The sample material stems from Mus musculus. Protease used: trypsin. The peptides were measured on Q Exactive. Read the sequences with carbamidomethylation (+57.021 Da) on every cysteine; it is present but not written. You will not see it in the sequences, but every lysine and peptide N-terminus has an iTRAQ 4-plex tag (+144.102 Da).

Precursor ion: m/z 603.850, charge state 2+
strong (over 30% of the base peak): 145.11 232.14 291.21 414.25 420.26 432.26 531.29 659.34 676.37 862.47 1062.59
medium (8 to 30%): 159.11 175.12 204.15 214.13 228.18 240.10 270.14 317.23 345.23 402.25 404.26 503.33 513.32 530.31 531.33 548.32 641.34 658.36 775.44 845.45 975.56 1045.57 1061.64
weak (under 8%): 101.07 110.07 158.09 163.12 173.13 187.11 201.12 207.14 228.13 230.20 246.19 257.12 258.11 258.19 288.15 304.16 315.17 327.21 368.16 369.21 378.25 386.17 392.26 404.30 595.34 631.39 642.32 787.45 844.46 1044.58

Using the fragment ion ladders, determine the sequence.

A neutral mass of 1205.685 Da follows from the precursor at m/z 603.850 with charge 2+.

Reading from the C-terminal end, the y series starts at water plus a proton (19.018):
y1 291.21: +272.19 = K(+144.10)
y2 420.26: +129.05 = E
y3 548.32: +128.06 = Q
y4 676.37: +128.05 = Q
y5 775.44: +99.07 = V
y6 862.47: +87.03 = S
y7 975.56: +113.09 = L/I
MH+ - last y ion: 231.13 = S with the terminal +144.10

For the b series, read from the N-terminus and start from a proton (1.007):
b1 232.14: +231.13 = S with the terminal +144.10
b2 345.23: +113.09 = L/I
b3 432.26: +87.03 = S
b4 531.33: +99.07 = V
b6 787.45: +256.12 = possibly Q + Q
The gap from the last b ion to the whole peptide (MH+, less water) is 401.23, which corresponds to a gap consistent with E + K(+144.10)

The spectrum is assigned to SISVQQEK, calculated mass 1205.686 Da. The ladders do not distinguish L from I.

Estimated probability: 99%
Assignments:
101.07: imm(Q)
145.11: whole tag
159.11: internal SV-CO
173.13: internal IS-CO
187.11: internal SV
201.12: internal IS
204.15: a1
228.13: internal VQ
232.14: b1
240.10: internal QE-H2O
257.12: internal QQ
258.11: internal QE
291.21: y1
315.17: internal SVQ
317.23: a2
327.21: b2-H2O
345.23: b2
368.16: internal QQE-H2O
386.17: internal QQE
402.25: y2-H2O
404.26: a3
414.25: b3-H2O
420.26: y2
432.26: b3
503.33: a4
513.32: b4-H2O
530.31: y3-H2O
531.29: y3-NH3
531.33: b4
548.32: y3
595.34: parent-NH3++
658.36: y4-H2O
659.34: y4-NH3
676.37: y4
775.44: y5
787.45: b6
844.46: y6-H2O
845.45: y6-NH3
862.47: y6
975.56: y7